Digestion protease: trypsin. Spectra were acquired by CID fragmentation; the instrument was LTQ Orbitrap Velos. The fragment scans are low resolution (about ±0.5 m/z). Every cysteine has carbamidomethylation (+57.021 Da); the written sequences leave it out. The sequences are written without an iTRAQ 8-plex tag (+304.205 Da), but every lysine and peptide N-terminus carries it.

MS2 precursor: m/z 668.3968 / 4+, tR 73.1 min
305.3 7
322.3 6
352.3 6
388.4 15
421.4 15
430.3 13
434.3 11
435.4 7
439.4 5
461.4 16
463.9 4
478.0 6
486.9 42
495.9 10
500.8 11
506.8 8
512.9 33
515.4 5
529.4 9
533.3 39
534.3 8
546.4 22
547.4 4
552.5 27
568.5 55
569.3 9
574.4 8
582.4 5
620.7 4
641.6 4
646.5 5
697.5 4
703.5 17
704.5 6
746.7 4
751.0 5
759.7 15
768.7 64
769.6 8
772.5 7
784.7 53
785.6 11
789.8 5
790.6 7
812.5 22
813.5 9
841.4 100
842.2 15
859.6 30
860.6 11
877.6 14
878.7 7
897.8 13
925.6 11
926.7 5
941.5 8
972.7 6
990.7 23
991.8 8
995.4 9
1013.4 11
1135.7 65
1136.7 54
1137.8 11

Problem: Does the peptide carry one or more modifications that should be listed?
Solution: The answer is no.

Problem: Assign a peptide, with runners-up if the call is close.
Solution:
* EVLGSSLIKPLLDDFLFR, 99%

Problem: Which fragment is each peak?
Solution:
* 841.4 = y11^2
* 1135.7 = y9
* 768.7 = b9^2
* 568.5 = y9^2
* 1136.7 = y9+i
* 784.7 = y10^2
* 533.3 = b2
* 859.6 = b6-H2O
* 552.5 = b8^2
* 990.7 = b7
* 812.5 = y6
* 703.5 = b4
* 759.7 = b9-H2O^2
* 877.6 = b6
* 897.8 = y12^2
* 434.3 = b1
* 1013.4 = y15^2
* 925.6 = y7
* 860.6 = b6-H2O+i
* 813.5 = y6+i
* 941.5 = y13^2
* 534.3 = b2+i
* 991.8 = b7+i
* 878.7 = b6+i
* 772.5 = b5-H2O
* 790.6 = b5
* 305.3 = y2-NH3
* 972.7 = b7-H2O
* 322.3 = y2
* 704.5 = b4+i
* 926.7 = y7+i
* 515.4 = b2-H2O
* 646.5 = b3
* 582.4 = y4
* 697.5 = y5

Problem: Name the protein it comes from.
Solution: ubiquitinyl hydrolase 1 (Usp24, A0A8I6A2B7, Rattus norvegicus), residues 1602 to 1619 (not unique: other genes encoding it, 1).